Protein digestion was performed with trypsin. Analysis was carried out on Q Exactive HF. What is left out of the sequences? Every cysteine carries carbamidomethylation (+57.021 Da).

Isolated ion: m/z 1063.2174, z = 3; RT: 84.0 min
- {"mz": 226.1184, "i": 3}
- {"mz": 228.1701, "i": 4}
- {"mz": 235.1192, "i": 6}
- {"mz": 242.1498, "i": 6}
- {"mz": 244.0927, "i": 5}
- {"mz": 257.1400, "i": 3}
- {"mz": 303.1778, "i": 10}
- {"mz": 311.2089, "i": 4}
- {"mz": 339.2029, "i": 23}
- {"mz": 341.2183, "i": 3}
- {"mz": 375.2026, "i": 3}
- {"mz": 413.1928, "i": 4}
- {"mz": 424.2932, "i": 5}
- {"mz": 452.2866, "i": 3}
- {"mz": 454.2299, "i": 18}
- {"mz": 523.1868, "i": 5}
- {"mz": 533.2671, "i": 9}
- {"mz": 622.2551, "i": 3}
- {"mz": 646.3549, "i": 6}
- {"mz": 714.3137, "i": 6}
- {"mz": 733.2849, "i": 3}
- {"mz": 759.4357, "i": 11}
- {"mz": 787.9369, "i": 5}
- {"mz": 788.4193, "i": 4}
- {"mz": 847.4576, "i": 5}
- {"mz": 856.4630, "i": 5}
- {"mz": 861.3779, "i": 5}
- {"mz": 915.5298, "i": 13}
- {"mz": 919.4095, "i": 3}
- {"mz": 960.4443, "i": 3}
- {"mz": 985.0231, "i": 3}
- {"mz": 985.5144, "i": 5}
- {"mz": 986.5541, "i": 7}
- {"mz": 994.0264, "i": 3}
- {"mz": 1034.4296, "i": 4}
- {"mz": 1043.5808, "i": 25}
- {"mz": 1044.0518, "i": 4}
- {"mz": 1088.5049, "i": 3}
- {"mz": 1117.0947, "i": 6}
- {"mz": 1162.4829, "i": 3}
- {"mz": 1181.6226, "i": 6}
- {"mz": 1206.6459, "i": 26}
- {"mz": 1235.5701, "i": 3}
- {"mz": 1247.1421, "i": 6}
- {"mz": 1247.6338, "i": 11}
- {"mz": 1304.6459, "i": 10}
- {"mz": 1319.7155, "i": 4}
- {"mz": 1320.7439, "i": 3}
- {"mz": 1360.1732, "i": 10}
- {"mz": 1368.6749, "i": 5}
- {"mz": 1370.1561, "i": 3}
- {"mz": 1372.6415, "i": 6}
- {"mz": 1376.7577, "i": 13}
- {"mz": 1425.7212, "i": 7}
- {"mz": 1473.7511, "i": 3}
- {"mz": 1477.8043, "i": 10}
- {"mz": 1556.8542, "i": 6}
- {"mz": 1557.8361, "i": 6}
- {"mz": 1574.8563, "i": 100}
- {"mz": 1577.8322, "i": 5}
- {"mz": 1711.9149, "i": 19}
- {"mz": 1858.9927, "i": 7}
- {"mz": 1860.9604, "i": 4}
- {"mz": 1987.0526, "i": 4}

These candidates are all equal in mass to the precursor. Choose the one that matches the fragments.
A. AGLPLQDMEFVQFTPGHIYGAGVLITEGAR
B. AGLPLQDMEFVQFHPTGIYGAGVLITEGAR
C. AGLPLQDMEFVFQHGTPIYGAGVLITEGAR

B. A count of matched b and y ions gives 23 for A, 27 for B and 24 for C.

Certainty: confident, 99%
Explained peaks: 235.12 -> int HP | 242.15 -> b_3 | 244.09 -> int QD | 303.18 -> y_3 | 311.21 -> a_4 | 339.20 -> b_4 | 341.22 -> int AGVL | 375.20 -> int FVQ | 413.19 -> int QFH | 424.29 -> a_5 | 452.29 -> b_5 | 454.23 -> int PLQD | 523.19 -> int DMEF | 533.27 -> y_5 | 646.35 -> y_6 | 714.31 -> int PLQDME | 759.44 -> y_7 | 787.94 -> y_16(2+) | 847.46 -> y_17-18(2+) | 856.46 -> y_17(2+) | 915.53 -> y_9 | 985.02 -> y_19-18(2+) | 985.51 -> y_19-17(2+) | 986.55 -> y_10 | 994.03 -> y_19(2+) | 1043.58 -> y_11 | 1117.09 -> y_21(2+) | 1181.62 -> y_22(2+) | 1206.65 -> y_12 | 1247.14 -> y_23(2+) | 1247.63 -> y_23(2+) 13C | 1304.65 -> y_24(2+) | 1319.72 -> y_13 | 1360.17 -> y_25-17(2+) | 1368.67 -> y_25(2+) | 1376.76 -> y_14 | 1473.75 -> y_27(2+) | 1477.80 -> y_15 | 1556.85 -> y_16-18 | 1557.84 -> y_16-17 | 1574.86 -> y_16 | 1711.91 -> y_17 | 1858.99 -> y_18 | 1987.05 -> y_19